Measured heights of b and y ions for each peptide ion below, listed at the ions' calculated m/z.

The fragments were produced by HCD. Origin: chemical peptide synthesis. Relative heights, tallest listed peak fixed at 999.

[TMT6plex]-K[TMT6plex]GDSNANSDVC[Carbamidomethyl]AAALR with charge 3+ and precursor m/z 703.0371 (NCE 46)
1520.68(10) (y15)
1348.63(60) (y13)
1347.69(20) (b9)
1261.60(10) (y12)
1147.55(30) (y11)
1145.63(10) (b7)
1076.52(50) (y10)
1031.59(10) (b6)
962.47(70) (y9)
960.55(60) (b5)
875.44(70) (y8)
803.90(10) (b11(2+))
760.41(410) (y7)
759.48(80) (b3)
723.88(60) (b10(2+))
674.35(679) (b9(2+))
661.35(220) (y6)
616.84(70) (b8(2+))
587.43(50) (b1)
573.32(220) (b7(2+))
516.30(230) (b6(2+))
501.31(180) (y5)
480.78(559) (b5(2+))
430.28(140) (y4)
423.76(150) (b4(2+))
380.24(999) (b3(2+))
359.24(110) (y3)
322.73(40) (b2(2+))
294.22(50) (b1(2+))
288.20(90) (y2)
175.12(779) (y1)

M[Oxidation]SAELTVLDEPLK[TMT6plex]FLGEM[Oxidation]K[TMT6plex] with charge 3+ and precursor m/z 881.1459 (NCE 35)
1672.90(30) (b13)
1204.18(45) (y17(2+))
1168.66(60) (y16(2+))
1104.14(149) (y15(2+))
1047.60(298) (y14(2+))
997.08(268) (y13(2+))
969.53(149) (y6)
947.54(432) (y12(2+))
891.00(313) (y11(2+))
833.49(418) (y10(2+))
822.46(104) (y5)
768.96(477) (y9(2+))
709.38(209) (y4)
663.90(60) (y7(2+))
649.29(45) (b6)
548.24(75) (b5)
523.31(104) (y2)
435.15(462) (b4)
376.28(432) (y1)
306.11(507) (b3)
235.07(999) (b2)

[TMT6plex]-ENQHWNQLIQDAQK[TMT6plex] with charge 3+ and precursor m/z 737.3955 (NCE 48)
1038.50(10) (b6)
931.54(20) (y6)
924.45(10) (b5)
818.46(30) (y5)
738.37(340) (b4)
690.40(60) (y4)
601.31(999) (b3)
583.78(40) (b7(2+))
575.37(170) (y3)
519.75(200) (b6(2+))
504.33(110) (y2)
473.26(480) (b2)
462.73(110) (b5(2+))
376.28(340) (y1)
369.69(320) (b4(2+))
359.21(280) (b1)

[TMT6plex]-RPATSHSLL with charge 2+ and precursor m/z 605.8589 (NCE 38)
966.53(20) (b7)
879.50(70) (b6)
825.45(30) (y8)
742.44(90) (b5)
655.41(20) (b4)
556.31(10) (y5)
554.36(10) (b3)
540.31(320) (b8(2+))
483.77(999) (b7(2+))
469.28(150) (y4)
440.25(569) (b6(2+))
386.27(110) (b1)
371.72(60) (b5(2+))
328.21(10) (b4(2+))
245.19(30) (y2)
132.10(10) (y1)

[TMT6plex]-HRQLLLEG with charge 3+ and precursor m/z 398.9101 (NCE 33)
877.56(80) (b5)
764.47(30) (b4)
560.35(130) (b7(2+))
495.82(420) (b6(2+))
439.28(999) (b5(2+))
382.74(500) (b4(2+))
367.23(10) (b1)
326.20(110) (b3(2+))
262.17(30) (b2(2+))
205.08(10) (y2)

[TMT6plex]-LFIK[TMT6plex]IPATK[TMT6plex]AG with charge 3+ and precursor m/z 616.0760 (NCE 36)
1073.75(30) (b5)
960.66(40) (b4)
886.56(70) (y7)
773.47(679) (y6)
752.49(210) (y10(2+))
678.95(80) (y9(2+))
676.42(60) (y5)
671.95(30) (b8(2+))
622.41(150) (y8(2+))
621.42(100) (b7(2+))
605.38(130) (y4)
603.41(100) (b3)
585.90(10) (b6(2+))
537.38(999) (b5(2+))
504.33(70) (y3)
490.32(180) (b2)
480.84(969) (b4(2+))
387.24(80) (y6(2+))
343.25(340) (b1)

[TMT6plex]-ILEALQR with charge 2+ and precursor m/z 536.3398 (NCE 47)
769.50(50) (b5)
729.43(140) (y6)
656.42(529) (b4)
616.34(80) (y5)
585.38(999) (b3)
487.30(320) (y4)
456.34(350) (b2)
416.26(60) (y3)
343.25(519) (b1)
303.18(100) (y2)
175.12(779) (y1)

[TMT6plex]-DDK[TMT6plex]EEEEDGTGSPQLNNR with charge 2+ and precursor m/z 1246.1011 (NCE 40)
1448.68(100) (b8)
1416.64(40) (y13)
1287.59(50) (y12)
1158.55(80) (y11)
1075.57(90) (b5)
1074.01(50) (y17(2+))
1043.52(999) (y10)
1016.49(120) (y16(2+))
988.46(50) (b14(2+))
986.50(40) (y9)
946.52(130) (b4)
885.45(120) (y8)
875.90(110) (b12(2+))
832.39(70) (b11(2+))
828.43(80) (y7)
817.48(90) (b3)
803.88(50) (b10(2+))
753.35(60) (b9(2+))
741.40(330) (y6)
516.29(130) (y4)
460.22(490) (b2)
403.20(120) (y3)
345.20(230) (b1)
289.16(90) (y2)
175.12(260) (y1)

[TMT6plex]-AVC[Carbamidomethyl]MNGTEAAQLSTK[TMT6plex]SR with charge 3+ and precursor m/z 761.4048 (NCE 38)
1163.54(226) (b9)
1119.67(290) (y8)
1092.50(419) (b8)
1054.55(548) (b16(2+))
1048.63(354) (y7)
991.50(258) (y16(2+))
963.46(193) (b7)
941.97(741) (y15(2+))
920.57(451) (y6)
862.41(451) (b6)
861.95(226) (y14(2+))
807.49(774) (y5)
805.39(548) (b5)
796.43(161) (y13(2+))
739.41(322) (y12(2+))
720.46(193) (y4)
710.90(258) (y11(2+))
691.35(548) (b4)
595.86(644) (y9(2+))
560.31(999) (b3)
460.79(290) (y6(2+))
400.28(870) (b2)
301.21(870) (b1)
262.15(161) (y2)
175.12(580) (y1)

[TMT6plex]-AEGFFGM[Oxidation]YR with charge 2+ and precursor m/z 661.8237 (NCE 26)
1148.53(190) (b8)
1022.44(310) (y8)
985.47(549) (b7)
893.40(430) (y7)
838.43(679) (b6)
836.38(60) (y6)
781.41(539) (b5)
689.31(130) (y5)
634.34(689) (b4)
542.24(100) (y4)
487.27(230) (b3)
430.25(999) (b2)
338.18(310) (y2)
301.21(729) (b1)
175.12(859) (y1)

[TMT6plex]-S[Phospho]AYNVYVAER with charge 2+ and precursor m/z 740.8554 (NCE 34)
1084.54(170) (y9)
1013.51(160) (y8)
1007.44(80) (b6)
850.44(150) (y7)
844.38(170) (b5)
745.31(180) (b4)
736.40(140) (y6)
637.33(170) (y5)
474.27(110) (y4)
397.17(230) (b1)
375.20(140) (y3)
304.16(80) (y2)
175.12(999) (y1)

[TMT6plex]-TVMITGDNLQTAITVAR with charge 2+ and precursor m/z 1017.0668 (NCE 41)
1603.85(40) (y15)
1472.81(30) (y14)
1359.72(100) (y13)
1258.68(70) (y12)
1201.65(40) (y11)
1174.63(70) (b9)
1086.63(330) (y10)
1061.55(200) (b8)
947.51(190) (b7)
859.50(40) (y8)
832.48(60) (b6)
775.46(110) (b5)
731.44(110) (y7)
674.41(350) (b4)
630.39(110) (y6)
561.33(859) (b3)
559.36(70) (y5)
446.27(100) (y4)
430.29(889) (b2)
345.22(50) (y3)
331.22(999) (b1)
246.16(80) (y2)
175.12(519) (y1)